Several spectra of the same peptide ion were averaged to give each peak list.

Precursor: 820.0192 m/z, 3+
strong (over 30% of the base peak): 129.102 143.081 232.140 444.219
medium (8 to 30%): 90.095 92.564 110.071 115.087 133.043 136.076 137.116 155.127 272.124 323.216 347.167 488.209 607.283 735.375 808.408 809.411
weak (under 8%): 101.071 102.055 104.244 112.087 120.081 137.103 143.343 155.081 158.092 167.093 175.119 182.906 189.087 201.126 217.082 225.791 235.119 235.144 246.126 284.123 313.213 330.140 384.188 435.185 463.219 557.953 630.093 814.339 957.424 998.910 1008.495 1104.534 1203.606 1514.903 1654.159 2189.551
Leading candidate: SEDRPKDEC(+57.02)ETCC(+57.02)IKYPN(+0.98)GR (0.99)
PTMs: carbamidomethylation on C9, carbamidomethylation on C13 and deamidation on N18
Monoisotopic mass: 2457.0359 Da
Share of listed intensity explained: 45%
Backbone bonds with an ion: 10 of 19
Protein: Ubiquinone biosynthesis protein UbiV (ubiV, P45475)
Position in protein: 185-204
Residues whose order the peaks leave open: S1-E2, D3-R4, P5-E8, C9-C12, C13-I14
Annotated peaks: y1+ +R (175.119), y2+ +G (232.140), y3+ +N(+0.98) (347.167), y4+ +P (444.219), y5+ +Y (607.283), y6+ +K (735.375), y8+ +C(+57.02)I (1008.495), b2+ +SE (217.082), b4+ +DR (488.209), b8+ (957.424), y1-NH3+ (158.092), y3-NH3+ (330.140), b16-H2O++ (998.910), a2+ (189.087), p-NH3+++ (814.339), immonium E (102.055), immonium R-NH3 (112.087), immonium C(cam) (133.043), immonium Y (136.076)

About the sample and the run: The sample was taken from Escherichia coli. Fragmentation = HCD.